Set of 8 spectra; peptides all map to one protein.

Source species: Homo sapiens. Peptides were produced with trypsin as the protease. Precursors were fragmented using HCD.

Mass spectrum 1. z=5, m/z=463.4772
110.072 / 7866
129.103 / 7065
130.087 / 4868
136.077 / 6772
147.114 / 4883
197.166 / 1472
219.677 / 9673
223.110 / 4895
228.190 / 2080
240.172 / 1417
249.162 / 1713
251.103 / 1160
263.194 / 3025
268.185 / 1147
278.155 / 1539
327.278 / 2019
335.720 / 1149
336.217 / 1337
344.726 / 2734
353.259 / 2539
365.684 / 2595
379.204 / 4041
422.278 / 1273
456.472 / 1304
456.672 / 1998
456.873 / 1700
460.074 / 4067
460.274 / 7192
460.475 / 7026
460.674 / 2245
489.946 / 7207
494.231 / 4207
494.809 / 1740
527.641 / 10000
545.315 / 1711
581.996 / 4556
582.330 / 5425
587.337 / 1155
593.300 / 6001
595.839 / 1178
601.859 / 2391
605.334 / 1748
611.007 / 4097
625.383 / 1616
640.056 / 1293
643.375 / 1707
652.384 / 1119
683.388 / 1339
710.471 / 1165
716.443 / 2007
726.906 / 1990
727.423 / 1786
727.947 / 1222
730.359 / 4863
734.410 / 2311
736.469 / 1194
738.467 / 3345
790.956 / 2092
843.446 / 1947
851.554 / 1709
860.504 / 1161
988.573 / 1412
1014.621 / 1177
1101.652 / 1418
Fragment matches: [(147.114, "y1 +K"), (278.155, "y2 +M"), (379.204, "y3 +T"), (494.231, "y4 +D"), (593.300, "y5 +V"), (730.359, "y6 +H"), (365.684, "y6++"), (843.446, "y7 +I"), (734.410, "y12++"), (489.946, "y12+++"), (790.956, "y13++ +I"), (527.641, "y13+++"), (581.996, "y14+++ +Y"), (611.007, "y15+++ +S"), (129.103, "b2++ +KK"), (130.087, "y1-NH3"), (240.172, "b2-NH3"), (353.259, "b3-NH3"), (716.443, "b6-NH3"), (460.074, "p-NH3^5"), (223.110, "internal SY-CO"), (251.103, "internal SY"), (110.072, "imm. H"), (136.077, "imm. Y"), (460.274, "p-NH3^5 13C"), (460.475, "p-NH3^5 13C2"), (460.674, "p-NH3^5 13C3"), (582.330, "y14+++ 13C")]
Suggested sequence: KKLLSYIQRLVQIHVDTMK
Conf.: near certain

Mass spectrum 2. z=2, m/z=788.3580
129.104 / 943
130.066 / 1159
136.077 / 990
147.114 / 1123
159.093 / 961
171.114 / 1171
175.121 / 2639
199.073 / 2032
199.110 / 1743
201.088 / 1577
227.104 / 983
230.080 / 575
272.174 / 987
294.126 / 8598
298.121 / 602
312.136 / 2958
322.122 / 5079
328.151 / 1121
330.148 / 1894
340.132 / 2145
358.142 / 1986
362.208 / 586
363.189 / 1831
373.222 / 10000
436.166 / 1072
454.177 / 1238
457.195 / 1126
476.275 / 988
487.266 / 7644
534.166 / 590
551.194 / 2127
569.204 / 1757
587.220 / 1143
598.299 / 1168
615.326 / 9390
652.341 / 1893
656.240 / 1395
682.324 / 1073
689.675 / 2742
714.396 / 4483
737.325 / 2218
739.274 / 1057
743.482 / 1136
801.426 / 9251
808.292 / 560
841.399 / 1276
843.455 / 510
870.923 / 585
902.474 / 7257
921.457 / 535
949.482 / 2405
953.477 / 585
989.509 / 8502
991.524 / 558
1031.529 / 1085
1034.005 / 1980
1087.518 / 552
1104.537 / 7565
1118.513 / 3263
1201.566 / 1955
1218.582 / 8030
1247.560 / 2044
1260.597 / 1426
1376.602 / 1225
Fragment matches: [(175.121, "y1 +R"), (373.222, "y3 +PT"), (487.266, "y4 +N"), (615.326, "y5 +Q"), (714.396, "y6 +V"), (801.426, "y7 +S"), (902.474, "y8 +T"), (989.509, "y9 +S"), (1104.537, "y10 +D"), (1218.582, "y11 +N"), (358.142, "b2 +[+42.0106]-EW"), (587.220, "b4 +ND"), (598.299, "y5-NH3"), (1087.518, "y10-NH3"), (1201.566, "y11-NH3"), (340.132, "b2-H2O"), (454.177, "b3-H2O"), (569.204, "b4-H2O"), (656.240, "b5-H2O"), (330.148, "a2"), (171.114, "internal PT-CO"), (199.110, "internal PT"), (230.080, "internal ND"), (159.093, "imm. W")]
Suggested sequence: [+42.0106]-EWNDSTSVQNPTR
Conf.: near certain

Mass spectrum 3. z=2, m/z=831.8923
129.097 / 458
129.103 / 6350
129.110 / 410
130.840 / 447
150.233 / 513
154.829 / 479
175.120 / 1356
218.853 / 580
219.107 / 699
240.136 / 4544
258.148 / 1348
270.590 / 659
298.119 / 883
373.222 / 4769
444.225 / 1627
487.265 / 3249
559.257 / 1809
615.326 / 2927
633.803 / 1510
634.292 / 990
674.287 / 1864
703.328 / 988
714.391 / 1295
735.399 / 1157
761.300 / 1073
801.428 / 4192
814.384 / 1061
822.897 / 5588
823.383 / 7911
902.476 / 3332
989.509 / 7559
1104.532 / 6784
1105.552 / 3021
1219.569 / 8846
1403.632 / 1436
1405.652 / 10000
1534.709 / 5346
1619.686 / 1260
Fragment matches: [(175.120, "y1 +R"), (373.222, "y3 +PT"), (487.265, "y4 +N"), (615.326, "y5 +Q"), (714.391, "y6 +V"), (801.428, "y7 +S"), (902.476, "y8 +T"), (989.509, "y9 +S"), (1104.532, "y10 +D"), (1219.569, "y11 +N[+0.9840]"), (1405.652, "y12 +W"), (703.328, "y12++"), (1534.709, "y13 +E"), (258.148, "b2 +KE"), (444.225, "b3 +W"), (559.257, "b4 +N[+0.9840]"), (674.287, "b5 +D"), (240.136, "b2-H2O"), (822.897, "p-H2O++"), (823.383, "p-NH3++")]
Suggested sequence: KEWN[+0.9840]DSTSVQNPTR
Conf.: near certain

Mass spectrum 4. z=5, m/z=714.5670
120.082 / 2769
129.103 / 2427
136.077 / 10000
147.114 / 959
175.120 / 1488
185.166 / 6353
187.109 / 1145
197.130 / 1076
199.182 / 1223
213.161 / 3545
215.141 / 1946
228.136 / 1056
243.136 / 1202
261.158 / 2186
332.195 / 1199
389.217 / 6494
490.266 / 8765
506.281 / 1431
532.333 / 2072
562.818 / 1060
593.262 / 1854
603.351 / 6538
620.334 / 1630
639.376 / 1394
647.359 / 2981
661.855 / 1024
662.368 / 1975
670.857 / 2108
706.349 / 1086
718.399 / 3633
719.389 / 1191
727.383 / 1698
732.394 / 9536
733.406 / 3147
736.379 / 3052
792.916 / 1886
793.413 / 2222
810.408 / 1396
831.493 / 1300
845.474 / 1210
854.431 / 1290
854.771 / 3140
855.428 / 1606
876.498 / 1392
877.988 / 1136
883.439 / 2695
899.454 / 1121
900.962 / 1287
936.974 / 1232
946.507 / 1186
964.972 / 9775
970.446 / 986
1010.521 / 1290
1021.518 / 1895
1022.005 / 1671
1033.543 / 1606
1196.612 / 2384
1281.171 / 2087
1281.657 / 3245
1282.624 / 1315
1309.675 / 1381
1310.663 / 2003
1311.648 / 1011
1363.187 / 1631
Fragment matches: [(147.114, "y1 +K"), (261.158, "y3 +GG"), (332.195, "y4 +A"), (389.217, "y5 +G"), (490.266, "y6 +T"), (603.351, "y7 +I"), (732.394, "y8 +E"), (845.474, "y9 +I"), (243.136, "b6+++"), (506.281, "b9++ +GNI"), (562.818, "b10++ +I"), (620.334, "b11++ +D"), (670.857, "b12++ +T"), (736.379, "b13++ +M"), (792.916, "b14++ +I"), (900.962, "b16++ +TD"), (854.431, "b23+++"), (129.103, "y1-H2O"), (187.109, "y2-NH3"), (661.855, "b12-H2O++"), (197.130, "internal IT-H2O"), (215.141, "internal IT"), (228.136, "internal NI"), (120.082, "imm. F"), (136.077, "imm. Y"), (793.413, "b14++ 13C"), (854.771, "b23+++ 13C")]
Suggested sequence: AYQHKVGNIIDTMITDAFLKADDYIEITGAGGK
Conf.: near certain

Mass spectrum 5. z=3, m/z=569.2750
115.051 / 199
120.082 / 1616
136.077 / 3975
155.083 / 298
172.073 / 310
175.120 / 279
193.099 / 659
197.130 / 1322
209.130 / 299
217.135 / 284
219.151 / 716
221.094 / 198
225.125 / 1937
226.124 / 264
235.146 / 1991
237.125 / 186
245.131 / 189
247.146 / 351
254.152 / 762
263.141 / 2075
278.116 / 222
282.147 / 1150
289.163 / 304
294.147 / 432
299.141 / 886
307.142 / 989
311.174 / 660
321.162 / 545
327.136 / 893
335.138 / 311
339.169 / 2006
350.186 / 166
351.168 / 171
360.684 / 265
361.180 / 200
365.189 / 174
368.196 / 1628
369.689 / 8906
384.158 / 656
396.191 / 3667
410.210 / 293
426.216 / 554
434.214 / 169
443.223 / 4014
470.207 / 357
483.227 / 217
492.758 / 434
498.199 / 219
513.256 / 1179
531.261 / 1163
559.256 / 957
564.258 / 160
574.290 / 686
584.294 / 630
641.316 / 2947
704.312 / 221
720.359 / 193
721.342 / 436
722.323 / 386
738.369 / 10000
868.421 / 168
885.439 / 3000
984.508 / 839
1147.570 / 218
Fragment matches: [(175.120, "y1 +R"), (289.163, "y2 +N"), (513.256, "y4 +SH"), (584.294, "y5 +A"), (641.316, "y6 +G"), (321.162, "y6++"), (738.369, "y7 +P"), (369.689, "y7++"), (885.439, "y8 +F"), (443.223, "y8++"), (984.508, "y9 +V"), (492.758, "y9++"), (1147.570, "y10 +Y"), (574.290, "y10++"), (225.125, "b2 +[-17.0265]-QL"), (282.147, "b3 +G"), (339.169, "b4 +G"), (396.191, "b5 +G"), (559.256, "b6 +Y"), (722.323, "b7 +Y"), (720.359, "y7-H2O"), (721.342, "y7-NH3"), (360.684, "y7-H2O++"), (868.421, "y8-NH3"), (434.214, "y8-H2O++"), (704.312, "b7-H2O"), (197.130, "a2"), (254.152, "a3"), (311.174, "a4"), (368.196, "a5"), (531.261, "a6"), (115.051, "internal GG"), (155.083, "internal PG"), (172.073, "internal GGG"), (193.099, "internal GY-CO"), (217.135, "internal FP-CO"), (219.151, "internal VF-CO"), (221.094, "internal GY"), (235.146, "internal YV-CO"), (245.131, "internal FP"), (247.146, "internal VF"), (263.141, "internal YV"), (278.116, "internal GGY"), (299.141, "internal YY-CO"), (327.136, "internal YY"), (335.138, "internal GGGY"), (384.158, "internal GYY"), (410.210, "internal YVF"), (483.227, "internal GYYV"), (564.258, "internal PGASHN"), (120.082, "imm. F"), (136.077, "imm. Y")]
Suggested sequence: [-17.0265]-QLGGGYYVFPGASHNR
Conf.: near certain

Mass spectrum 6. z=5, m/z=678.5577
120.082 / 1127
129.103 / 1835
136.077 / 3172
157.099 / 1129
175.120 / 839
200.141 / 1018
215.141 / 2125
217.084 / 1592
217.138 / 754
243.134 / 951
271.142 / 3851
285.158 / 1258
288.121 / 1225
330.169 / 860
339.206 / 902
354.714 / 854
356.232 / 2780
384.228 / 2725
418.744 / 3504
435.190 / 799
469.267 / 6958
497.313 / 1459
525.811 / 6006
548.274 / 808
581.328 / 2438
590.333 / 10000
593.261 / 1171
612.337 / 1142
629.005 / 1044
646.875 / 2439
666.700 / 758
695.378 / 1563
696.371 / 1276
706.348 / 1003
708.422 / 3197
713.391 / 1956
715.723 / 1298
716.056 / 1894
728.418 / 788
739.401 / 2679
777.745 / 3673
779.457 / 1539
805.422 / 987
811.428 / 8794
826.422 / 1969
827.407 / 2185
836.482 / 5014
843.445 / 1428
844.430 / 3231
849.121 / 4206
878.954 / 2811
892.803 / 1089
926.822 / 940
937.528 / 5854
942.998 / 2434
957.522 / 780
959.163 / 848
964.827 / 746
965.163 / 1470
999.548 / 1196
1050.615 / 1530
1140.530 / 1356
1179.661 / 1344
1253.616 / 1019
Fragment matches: [(175.120, "y1 +R"), (708.422, "y6"), (354.714, "y6++"), (779.457, "y7 +A"), (836.482, "y8 +G"), (418.744, "y8++"), (937.528, "y9 +T"), (469.267, "y9++"), (1050.615, "y10 +I"), (525.811, "y10++"), (1179.661, "y11 +E"), (590.333, "y11++"), (646.875, "y12++ +I"), (878.954, "y16++"), (942.998, "y17++ +K"), (629.005, "y17+++"), (999.548, "y18++ +L"), (666.700, "y18+++"), (715.723, "y19+++ +F"), (739.401, "y20+++ +A"), (777.745, "y21+++ +D"), (811.428, "y22+++ +T"), (849.121, "y23+++ +I"), (892.803, "y24+++ +M"), (964.827, "y26+++ +DT"), (157.099, "b2 +VG"), (271.142, "b3 +N"), (384.228, "b4 +I"), (497.313, "b5 +I"), (612.337, "b6 +D"), (713.391, "b7 +T"), (844.430, "b8 +M"), (957.522, "b9 +I"), (581.328, "y11-H2O++"), (695.378, "b7-H2O"), (826.422, "b8-H2O"), (827.407, "b8-NH3"), (129.103, "a2"), (356.232, "a4"), (200.141, "internal KA"), (215.141, "internal IT"), (217.084, "internal DT"), (243.134, "internal IE"), (285.158, "internal GNI"), (288.121, "internal TDA"), (330.169, "internal IDT"), (435.190, "internal TDAF"), (120.082, "imm. F"), (136.077, "imm. Y"), (716.056, "y19+++ 13C"), (965.163, "y26+++ 13C")]
Suggested sequence: VGNIIDTMITDAFLKADDYIEITGAGGKKYR
Conf.: near certain

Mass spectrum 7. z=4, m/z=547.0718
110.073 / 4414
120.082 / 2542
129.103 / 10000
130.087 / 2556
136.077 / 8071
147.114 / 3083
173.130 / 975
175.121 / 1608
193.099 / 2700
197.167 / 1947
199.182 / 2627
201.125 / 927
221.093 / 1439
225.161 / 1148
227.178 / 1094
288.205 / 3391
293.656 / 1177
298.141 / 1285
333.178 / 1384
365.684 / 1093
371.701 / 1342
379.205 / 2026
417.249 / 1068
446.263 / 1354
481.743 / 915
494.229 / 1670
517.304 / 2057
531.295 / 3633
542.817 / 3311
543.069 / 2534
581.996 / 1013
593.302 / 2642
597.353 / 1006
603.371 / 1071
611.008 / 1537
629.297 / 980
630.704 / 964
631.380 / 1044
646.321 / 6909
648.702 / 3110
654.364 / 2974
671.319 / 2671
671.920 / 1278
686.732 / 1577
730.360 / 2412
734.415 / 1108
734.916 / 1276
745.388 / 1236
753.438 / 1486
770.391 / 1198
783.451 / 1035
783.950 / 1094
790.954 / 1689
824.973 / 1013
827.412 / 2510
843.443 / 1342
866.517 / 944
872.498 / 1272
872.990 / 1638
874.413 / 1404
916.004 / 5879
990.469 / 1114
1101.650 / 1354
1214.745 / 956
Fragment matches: [(147.114, "y1 +K"), (379.205, "y3 +TM"), (494.229, "y4 +D"), (593.302, "y5 +V"), (730.360, "y6 +H"), (365.684, "y6++"), (843.443, "y7 +I"), (734.415, "y12++"), (790.954, "y13++ +I"), (872.498, "y14++ +Y"), (581.996, "y14+++"), (916.004, "y15++ +S"), (611.008, "y15+++"), (648.702, "y16+++ +L"), (671.920, "b11++"), (129.103, "y1-H2O"), (130.087, "y1-NH3"), (225.161, "b2-NH3"), (542.817, "p-NH3++++"), (110.073, "imm. H"), (136.077, "imm. Y"), (543.069, "p-NH3++++ 13C"), (734.916, "y12++ 13C")]
Suggested sequence: KLLSYIQRLVQIHVDTMK
Conf.: near certain

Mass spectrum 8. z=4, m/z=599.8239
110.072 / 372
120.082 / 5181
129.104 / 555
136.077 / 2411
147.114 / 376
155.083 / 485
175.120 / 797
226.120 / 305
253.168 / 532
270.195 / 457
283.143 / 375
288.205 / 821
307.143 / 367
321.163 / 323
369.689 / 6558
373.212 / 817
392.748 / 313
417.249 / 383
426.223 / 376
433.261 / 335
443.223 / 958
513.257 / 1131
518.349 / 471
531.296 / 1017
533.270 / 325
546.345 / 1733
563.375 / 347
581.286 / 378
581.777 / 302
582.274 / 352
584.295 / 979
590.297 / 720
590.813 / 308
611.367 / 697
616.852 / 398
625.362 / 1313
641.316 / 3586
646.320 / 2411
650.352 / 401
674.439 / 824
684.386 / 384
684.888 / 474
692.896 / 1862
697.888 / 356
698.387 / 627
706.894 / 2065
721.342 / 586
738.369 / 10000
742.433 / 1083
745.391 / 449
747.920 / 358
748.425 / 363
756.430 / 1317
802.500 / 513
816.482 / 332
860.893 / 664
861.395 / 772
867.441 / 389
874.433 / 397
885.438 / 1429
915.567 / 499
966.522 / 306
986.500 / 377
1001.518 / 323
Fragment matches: [(175.120, "y1 +R"), (426.223, "y3 +HN"), (513.257, "y4 +S"), (584.295, "y5 +A"), (641.316, "y6 +G"), (321.163, "y6++"), (738.369, "y7 +P"), (369.689, "y7++"), (885.438, "y8 +F"), (443.223, "y8++"), (270.195, "b2 +LR"), (433.261, "b3 +Y"), (546.345, "b4 +I"), (674.439, "b5 +K"), (802.500, "b6 +Q"), (625.362, "b11++"), (706.894, "b12++ +Y"), (756.430, "b13++ +V"), (721.342, "y7-NH3"), (253.168, "b2-NH3"), (392.748, "b6-H2O++"), (616.852, "b11-NH3++"), (697.888, "b12-H2O++"), (698.387, "b12-NH3++"), (747.920, "b13-NH3++"), (518.349, "a4"), (155.083, "internal PG"), (226.120, "internal PGA"), (110.072, "imm. H"), (120.082, "imm. F"), (136.077, "imm. Y"), (748.425, "b13-NH3++ 13C")]
Suggested sequence: LRYIKQLGGGYYVFPGASHNR
Conf.: near certain

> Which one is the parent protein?
Deoxynucleoside triphosphate triphosphohydrolase SAMHD1 (SAMHD1, Q9Y3Z3).

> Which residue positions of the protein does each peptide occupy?
KKLLSYIQRLVQIHVDTMK (98-116), KLLSYIQRLVQIHVDTMK (99-116), LRYIKQLGGGYYVFPGASHNR (144-164), QLGGGYYVFPGASHNR (149-164), AYQHKVGNIIDTMITDAFLKADDYIEITGAGGK (373-405), VGNIIDTMITDAFLKADDYIEITGAGGKKYR (378-408), KEWNDSTSVQNPTR (596-609), EWNDSTSVQNPTR (597-609).

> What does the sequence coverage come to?
Covered residues: 90/626 (14%).